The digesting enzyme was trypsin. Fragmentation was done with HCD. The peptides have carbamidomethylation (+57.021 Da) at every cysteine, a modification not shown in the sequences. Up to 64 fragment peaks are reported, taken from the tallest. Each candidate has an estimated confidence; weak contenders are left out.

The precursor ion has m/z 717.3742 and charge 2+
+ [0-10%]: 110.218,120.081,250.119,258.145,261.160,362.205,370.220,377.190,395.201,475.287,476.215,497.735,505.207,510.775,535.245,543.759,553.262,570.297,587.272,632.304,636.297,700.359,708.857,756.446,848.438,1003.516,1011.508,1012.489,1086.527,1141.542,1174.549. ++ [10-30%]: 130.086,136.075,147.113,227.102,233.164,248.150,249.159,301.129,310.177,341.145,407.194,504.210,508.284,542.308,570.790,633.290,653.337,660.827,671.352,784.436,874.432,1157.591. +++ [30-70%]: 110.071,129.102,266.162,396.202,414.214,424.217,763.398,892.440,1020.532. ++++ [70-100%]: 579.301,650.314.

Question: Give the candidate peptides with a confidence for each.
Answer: LYHKELPENYK
Probability correct: 99%

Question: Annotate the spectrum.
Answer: 110.071 is imm H; 129.102 is y1-H2O; 130.086 is y1-NH3; 136.075 is imm Y; 147.113 is y1; 227.102 is internal-PE; 249.159 is a2; 258.145 is internal-KE; 266.162 is internal-HK; 301.129 is internal-YH; 310.177 is y2; 341.145 is internal-PEN; 377.190 is internal-HKE-H2O; 395.201 is internal-HKE; 396.202 is b3-H2O; 407.194 is y3-NH3; 414.214 is b3; 424.217 is y3; 504.210 is internal-PENY; 508.284 is internal-HKEL; 510.775 is y8^2; 535.245 is y4-H2O; 542.308 is b4; 553.262 is y4; 570.297 is y9-H2O^2; 570.790 is y9-NH3^2; 579.301 is y9^2; 632.304 is y5-H2O; 633.290 is y5-NH3; 650.314 is y5; 653.337 is b5-H2O; 660.827 is y10^2; 671.352 is b5; 708.857 is parent-NH3^2; 763.398 is y6; 784.436 is b6; 874.432 is y7-H2O; 892.440 is y7; 1003.516 is y8-NH3; 1020.532 is y8; 1157.591 is y9

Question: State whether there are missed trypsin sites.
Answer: The number of missed sites is 1: after K4.

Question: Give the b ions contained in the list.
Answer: b3, b4, b5 and b6.